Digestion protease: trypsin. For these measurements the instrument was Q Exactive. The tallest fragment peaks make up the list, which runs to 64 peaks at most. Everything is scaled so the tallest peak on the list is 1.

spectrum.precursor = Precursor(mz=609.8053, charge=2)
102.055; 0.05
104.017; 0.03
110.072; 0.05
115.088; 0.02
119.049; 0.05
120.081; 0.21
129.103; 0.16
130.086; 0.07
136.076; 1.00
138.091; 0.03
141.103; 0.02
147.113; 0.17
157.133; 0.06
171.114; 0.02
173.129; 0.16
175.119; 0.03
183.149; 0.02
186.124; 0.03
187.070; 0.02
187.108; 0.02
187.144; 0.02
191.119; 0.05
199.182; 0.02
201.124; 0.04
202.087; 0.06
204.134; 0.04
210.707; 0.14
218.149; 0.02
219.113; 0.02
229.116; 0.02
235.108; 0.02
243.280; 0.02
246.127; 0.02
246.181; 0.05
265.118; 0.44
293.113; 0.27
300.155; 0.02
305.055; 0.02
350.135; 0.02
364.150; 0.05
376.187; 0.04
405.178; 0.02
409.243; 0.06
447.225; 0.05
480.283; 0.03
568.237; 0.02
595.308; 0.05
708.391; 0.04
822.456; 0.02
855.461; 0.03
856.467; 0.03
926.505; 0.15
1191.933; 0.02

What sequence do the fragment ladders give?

Precursor: m/z 609.8053; charge: 2+; neutral mass: 1217.596 Da.

From a start of water plus a proton (19.018), the y ions read from the C-terminal end:
y1 147.113: +128.095 = K
y2 246.181: +99.068 = V
y3 409.243: +163.062 = Y
y4 480.283: +71.040 = A
y5 595.308: +115.025 = D
y6 708.391: +113.083 = L/I
y7 855.461: +147.070 = F
y8 926.505: +71.044 = A
Gap between the last y ion and the whole peptide (MH+): 292.10 = a gap that could be E + Y

Beginning at a proton (1.007), read the b ions from the N-terminus:
b2 293.113: +292.106 = a gap that could be E + Y
b3 364.150: +71.037 = A

That gives <292.106>AFLDAYVK; these steps do not settle the rest. L = Leu or Ile.

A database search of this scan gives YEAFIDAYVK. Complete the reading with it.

Gap 292.106 -> YE (292.106)
Peptide mass: 1217.597 Da (calculated).

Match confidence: confident
Peak labels: {"147.113": "y1", "246.181": "y2", "409.243": "y3", "480.283": "y4", "595.308": "y5", "708.391": "y6", "855.461": "y7", "926.505": "y8", "293.113": "b2", "364.150": "b3", "129.103": "y1-H2O", "130.086": "y1-NH3", "265.118": "a2", "187.070": "internal-DA", "191.119": "internal-AF-CO", "201.124": "internal-ID-CO", "219.113": "internal-AF", "229.116": "internal-ID", "235.108": "internal-AY", "300.155": "internal-IDA", "350.135": "internal-DAY", "376.187": "internal-FID", "447.225": "internal-AFID", "102.055": "imm. E", "120.081": "imm. F", "136.076": "imm. Y"}